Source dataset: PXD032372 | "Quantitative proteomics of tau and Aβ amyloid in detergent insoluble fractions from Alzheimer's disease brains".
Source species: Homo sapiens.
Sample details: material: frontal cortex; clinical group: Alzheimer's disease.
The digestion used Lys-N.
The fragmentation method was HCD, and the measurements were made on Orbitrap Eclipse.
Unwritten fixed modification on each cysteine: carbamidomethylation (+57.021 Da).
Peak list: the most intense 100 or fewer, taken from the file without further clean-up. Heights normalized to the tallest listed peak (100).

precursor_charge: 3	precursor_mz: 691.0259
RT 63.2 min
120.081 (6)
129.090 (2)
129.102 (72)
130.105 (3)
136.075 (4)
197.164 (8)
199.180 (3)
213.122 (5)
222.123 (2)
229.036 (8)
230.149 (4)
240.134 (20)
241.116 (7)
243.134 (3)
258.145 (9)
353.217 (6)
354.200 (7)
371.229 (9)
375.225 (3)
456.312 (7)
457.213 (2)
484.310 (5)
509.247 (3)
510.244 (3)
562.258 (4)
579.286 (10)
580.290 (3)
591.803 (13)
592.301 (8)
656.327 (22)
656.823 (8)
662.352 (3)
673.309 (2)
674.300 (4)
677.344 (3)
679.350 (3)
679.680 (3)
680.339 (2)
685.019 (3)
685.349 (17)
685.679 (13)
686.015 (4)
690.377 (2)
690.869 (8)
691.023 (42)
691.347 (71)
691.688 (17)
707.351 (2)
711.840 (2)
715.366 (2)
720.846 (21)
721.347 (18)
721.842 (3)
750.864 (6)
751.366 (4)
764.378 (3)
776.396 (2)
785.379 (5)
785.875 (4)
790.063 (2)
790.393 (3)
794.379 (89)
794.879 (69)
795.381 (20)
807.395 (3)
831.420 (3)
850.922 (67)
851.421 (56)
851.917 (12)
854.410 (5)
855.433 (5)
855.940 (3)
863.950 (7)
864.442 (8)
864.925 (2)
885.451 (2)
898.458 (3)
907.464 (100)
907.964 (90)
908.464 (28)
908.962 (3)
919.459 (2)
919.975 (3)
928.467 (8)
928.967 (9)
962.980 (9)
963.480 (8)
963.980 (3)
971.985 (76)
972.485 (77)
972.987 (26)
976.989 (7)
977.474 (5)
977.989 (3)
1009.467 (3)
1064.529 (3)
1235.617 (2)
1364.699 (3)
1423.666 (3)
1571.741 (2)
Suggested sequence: KELIFEETARFQPGYRS
Confidence: 0.99
Mods: none | Share of listed intensity explained: 75% | Backbone bonds with an ion: 10 of 16 | Species: Homo sapiens | Neutral mass: 2070.056 Da
Peak labels: 579.286 y5, 707.351 y6, 854.410 y7, 591.803 y10++, 656.327 y11++, 720.846 y12++, 794.379 y13++, 850.922 y14++, 907.464 y15++, 971.985 y16++, 258.145 b2, 371.229 b3, 484.310 b4, 562.258 y5-NH3, 1064.529 y9-NH3, 1423.666 y12-NH3, 711.840 y12-H2O++, 785.379 y13-H2O++, 898.458 y15-H2O++, 962.980 y16-H2O++, 240.134 b2-H2O, 241.116 b2-NH3, 353.217 b3-H2O, 354.200 b3-NH3, 230.149 a2, 685.019 prec-H2O+++, 685.349 prec-NH3+++, 691.023 prec+++, 243.134 int. EL, 120.081 imm(F), 136.075 imm(Y), 580.290 y5 isotope, 592.301 y10++ isotope, 656.823 y11++ isotope, 685.679 prec-NH3+++ isotope, 686.015 prec-NH3+++ 2nd isotope, 721.347 y12++ isotope, 721.842 y12++ 2nd isotope, 785.875 y13-H2O++ isotope, 794.879 y13++ isotope, 795.381 y13++ 2nd isotope, 851.421 y14++ isotope, 851.917 y14++ 2nd isotope, 907.964 y15++ isotope, 908.464 y15++ 2nd isotope, 908.962 y15++ 3rd isotope, 963.480 y16-H2O++ isotope, 963.980 y16-H2O++ 2nd isotope, 972.485 y16++ isotope, 972.987 y16++ 2nd isotope